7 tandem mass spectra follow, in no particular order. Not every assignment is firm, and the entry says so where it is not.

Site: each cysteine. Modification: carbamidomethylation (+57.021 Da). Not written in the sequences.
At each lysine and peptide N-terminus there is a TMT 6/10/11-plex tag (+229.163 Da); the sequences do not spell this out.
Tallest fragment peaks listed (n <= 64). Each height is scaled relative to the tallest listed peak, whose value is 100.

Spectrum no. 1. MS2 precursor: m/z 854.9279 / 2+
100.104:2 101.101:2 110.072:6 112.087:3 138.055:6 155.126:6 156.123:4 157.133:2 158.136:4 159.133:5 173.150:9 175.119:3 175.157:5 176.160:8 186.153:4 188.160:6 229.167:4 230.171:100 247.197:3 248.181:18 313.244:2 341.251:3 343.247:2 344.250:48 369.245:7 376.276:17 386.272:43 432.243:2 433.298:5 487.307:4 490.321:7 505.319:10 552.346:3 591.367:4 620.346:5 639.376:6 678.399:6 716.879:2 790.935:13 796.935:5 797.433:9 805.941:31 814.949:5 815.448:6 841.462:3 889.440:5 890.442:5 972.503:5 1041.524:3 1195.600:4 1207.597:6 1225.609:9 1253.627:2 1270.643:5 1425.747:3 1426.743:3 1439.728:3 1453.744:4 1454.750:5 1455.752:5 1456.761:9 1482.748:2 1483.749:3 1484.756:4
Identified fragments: intact tag (230.171), b1 (386.272), precursor-H3PO4++ (805.941), y1 (376.276), y10-H3PO4 (1225.609), y3 (490.321), y5 (678.399), b4-H3PO4 (639.376), y7 (972.503), y2 (433.298), y4 (591.367), y8-H3PO4 (1041.524), y6 (841.462), immonium R-NH3 (112.087), b3-H2O (552.346)
Leading candidate: RPSS(ph)MYSTGGK [0.80] / RPS(ph)SMYSTGGK [0.15]
The fragments leave the site open.

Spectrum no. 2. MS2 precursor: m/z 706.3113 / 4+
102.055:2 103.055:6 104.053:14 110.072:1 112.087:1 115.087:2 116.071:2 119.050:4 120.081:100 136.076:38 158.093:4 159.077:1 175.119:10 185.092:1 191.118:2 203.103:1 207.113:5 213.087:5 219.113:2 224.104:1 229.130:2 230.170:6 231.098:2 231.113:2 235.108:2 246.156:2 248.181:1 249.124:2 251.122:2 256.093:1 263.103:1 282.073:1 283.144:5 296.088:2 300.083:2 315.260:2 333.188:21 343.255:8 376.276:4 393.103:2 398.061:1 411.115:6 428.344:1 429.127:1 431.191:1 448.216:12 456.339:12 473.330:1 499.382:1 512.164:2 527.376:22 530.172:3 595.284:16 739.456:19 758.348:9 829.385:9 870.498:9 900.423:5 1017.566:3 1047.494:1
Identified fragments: immonium F (120.081), immonium Y (136.076), b3 (527.376), y3 (333.188), b5 (739.456), y5 (595.284), immonium M (104.053), b2 (456.339), y4 (448.216), y1 (175.119), y6 (758.348), b6 (870.498), y7 (829.385), b1 (343.255), intact tag (230.170), int PD (213.087), int AY-CO (207.113), y8 (900.423), y1-NH3 (158.093), b7 (1017.566), int FA-CO (191.118), int FA (219.113), int AY (235.108), int FT-H2O (231.113), a1 (315.260), immonium E (102.055), y2 (246.156), y2-NH3 (229.130), int TE (231.098), int FT (249.124), y9 (1047.494), y4-NH3 (431.191), int S(ph)DD (398.061), int FD (263.103), a2 (428.344), int TE-CO (203.103), int SA (159.077), int PD-CO (185.092), immonium R-NH3 (112.087), a3 (499.382)
Leading candidate: LLAPDMFTES(ph)DDMFAAYFDSAR [0.65] / LLAPDMFT(ph)ESDDMFAAYFDSAR [0.30]
The fragments leave the site open.

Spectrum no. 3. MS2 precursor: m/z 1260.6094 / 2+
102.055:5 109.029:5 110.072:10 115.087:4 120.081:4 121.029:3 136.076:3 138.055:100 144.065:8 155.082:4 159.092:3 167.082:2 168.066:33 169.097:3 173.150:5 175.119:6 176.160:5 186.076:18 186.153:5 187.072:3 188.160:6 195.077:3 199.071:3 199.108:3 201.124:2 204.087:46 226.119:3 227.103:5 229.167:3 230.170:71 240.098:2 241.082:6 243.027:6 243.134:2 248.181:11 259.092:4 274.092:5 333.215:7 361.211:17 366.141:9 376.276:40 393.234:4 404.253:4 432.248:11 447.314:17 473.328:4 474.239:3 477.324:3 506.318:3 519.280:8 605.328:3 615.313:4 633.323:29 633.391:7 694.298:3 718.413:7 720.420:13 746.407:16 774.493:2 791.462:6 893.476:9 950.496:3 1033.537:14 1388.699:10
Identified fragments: intact tag (230.170), y1 (376.276), b4 (633.323), y2 (447.314), b1 (361.211), b5 (746.407), y4 (720.420), b2 (432.248), y10 (1388.699), b6 (893.476), b3 (519.280), a1 (333.215), y3 (633.391), a5 (718.413), y5 (791.462), immonium E (102.055), immonium F (120.081), b4-H2O (615.313), a2 (404.253), immonium W (159.092), a4 (605.328), b7 (950.496)
Leading candidate: MASNIFGT(ph)PEENQASWAK as its M+1 isotope [0.99]
Mods: phosphorylation on T8
Chemical formula: C102[13C]8H170N25[15N]2O36PS
Intensity explained: 44%

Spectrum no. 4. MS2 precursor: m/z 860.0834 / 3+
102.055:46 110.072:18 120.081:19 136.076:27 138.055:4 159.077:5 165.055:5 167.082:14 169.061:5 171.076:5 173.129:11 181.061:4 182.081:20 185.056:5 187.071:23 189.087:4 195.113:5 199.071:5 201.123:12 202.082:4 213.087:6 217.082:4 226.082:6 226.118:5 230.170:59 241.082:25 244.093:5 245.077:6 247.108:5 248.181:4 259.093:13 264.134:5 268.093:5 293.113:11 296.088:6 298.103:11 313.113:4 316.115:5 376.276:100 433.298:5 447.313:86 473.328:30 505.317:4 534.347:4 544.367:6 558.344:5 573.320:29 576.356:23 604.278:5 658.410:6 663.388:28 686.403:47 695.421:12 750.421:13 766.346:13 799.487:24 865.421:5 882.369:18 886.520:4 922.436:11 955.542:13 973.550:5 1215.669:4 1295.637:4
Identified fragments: no assignments
Leading candidate: none found

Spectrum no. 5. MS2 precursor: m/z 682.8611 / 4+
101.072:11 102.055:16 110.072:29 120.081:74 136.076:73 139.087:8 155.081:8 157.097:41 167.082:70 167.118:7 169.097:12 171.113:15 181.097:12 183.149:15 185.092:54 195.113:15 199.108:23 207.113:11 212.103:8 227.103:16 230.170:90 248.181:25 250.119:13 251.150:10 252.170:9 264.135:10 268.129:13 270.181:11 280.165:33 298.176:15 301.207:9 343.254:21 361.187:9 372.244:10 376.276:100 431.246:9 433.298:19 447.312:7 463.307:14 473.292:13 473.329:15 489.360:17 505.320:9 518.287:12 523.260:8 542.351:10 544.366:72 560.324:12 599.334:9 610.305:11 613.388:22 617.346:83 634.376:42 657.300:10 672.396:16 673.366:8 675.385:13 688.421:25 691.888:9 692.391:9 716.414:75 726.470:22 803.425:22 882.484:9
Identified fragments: no assignments
Leading candidate: unidentified

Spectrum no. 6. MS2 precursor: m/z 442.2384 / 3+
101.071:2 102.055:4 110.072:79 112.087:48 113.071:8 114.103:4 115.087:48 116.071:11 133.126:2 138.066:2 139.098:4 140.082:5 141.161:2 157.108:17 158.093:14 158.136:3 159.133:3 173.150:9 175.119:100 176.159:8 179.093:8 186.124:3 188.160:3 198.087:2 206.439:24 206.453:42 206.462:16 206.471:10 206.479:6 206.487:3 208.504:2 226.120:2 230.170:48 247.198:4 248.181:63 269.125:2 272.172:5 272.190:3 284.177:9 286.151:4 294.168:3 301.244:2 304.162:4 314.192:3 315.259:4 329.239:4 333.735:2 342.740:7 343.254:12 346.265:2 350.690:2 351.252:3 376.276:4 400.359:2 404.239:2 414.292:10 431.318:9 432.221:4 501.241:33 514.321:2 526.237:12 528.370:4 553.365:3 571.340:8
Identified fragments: y1 (175.119), immonium R-NH3 (112.087), intact tag (230.170), y4-H3PO4 (501.241), y1-H2O (157.108), y1-NH3 (158.093), b1 (343.254), b2 (414.292), immonium E (102.055), y3 (432.221), y2 (304.162), y2-H2O (286.151), a1 (315.259), b3-NH3 (553.365), immonium Q (101.071)
Leading candidate: LARRS(ph)QER [0.99]
Mods: phosphorylation on S5
Chemical formula: C48[13C]4H95N19[15N]O18P
Intensity explained: 40%

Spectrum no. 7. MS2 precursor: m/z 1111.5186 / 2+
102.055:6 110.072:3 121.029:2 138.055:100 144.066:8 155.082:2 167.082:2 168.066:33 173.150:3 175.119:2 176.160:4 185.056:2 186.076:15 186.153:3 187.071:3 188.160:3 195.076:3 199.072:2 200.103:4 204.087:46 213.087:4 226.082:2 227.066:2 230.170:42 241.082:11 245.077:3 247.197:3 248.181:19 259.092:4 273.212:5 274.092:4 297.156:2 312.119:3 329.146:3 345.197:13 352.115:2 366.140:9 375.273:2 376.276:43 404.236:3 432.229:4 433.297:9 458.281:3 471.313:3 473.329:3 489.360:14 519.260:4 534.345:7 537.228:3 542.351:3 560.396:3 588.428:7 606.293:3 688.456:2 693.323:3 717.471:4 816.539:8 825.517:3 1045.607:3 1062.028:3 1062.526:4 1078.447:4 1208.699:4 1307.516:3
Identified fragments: no assignments
Leading candidate: unidentified

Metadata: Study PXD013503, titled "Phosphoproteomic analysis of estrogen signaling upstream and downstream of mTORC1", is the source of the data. Species of origin: Homo sapiens. The study examines how estrogen signaling in breast cancer cells acts upstream and downstream of mTORC1 by comparing phosphoproteomes of cells treated with estrogen alone or with estrogen plus the mTOR inhibitor rapamycin. The samples were TMT-labelled and pooled, and each run holds all conditions mixed. Spectra were acquired on Q Exactive.